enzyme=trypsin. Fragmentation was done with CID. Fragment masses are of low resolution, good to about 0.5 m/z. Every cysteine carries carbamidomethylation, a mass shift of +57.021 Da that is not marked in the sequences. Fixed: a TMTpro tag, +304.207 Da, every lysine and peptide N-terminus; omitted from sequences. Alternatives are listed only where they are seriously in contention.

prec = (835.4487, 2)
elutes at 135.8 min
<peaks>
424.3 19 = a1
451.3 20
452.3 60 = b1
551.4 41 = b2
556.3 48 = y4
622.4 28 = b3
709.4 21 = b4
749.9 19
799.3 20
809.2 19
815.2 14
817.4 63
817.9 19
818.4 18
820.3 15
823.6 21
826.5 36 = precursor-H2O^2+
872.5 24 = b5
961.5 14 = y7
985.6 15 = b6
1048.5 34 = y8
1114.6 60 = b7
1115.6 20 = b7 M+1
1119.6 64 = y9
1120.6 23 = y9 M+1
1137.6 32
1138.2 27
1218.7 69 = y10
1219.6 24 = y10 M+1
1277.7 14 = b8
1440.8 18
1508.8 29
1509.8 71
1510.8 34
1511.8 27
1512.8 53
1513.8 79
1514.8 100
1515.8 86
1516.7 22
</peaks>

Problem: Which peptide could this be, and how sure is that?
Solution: FVASYLEYAFR (prob. 99%)

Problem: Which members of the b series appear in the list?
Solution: b1, b2, b3, b4, b5, b6, b7 and b8.

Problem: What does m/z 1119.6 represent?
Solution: m/z 1119.6 is y9: the last 9 residues (ASYLEYAFR), charge 1+.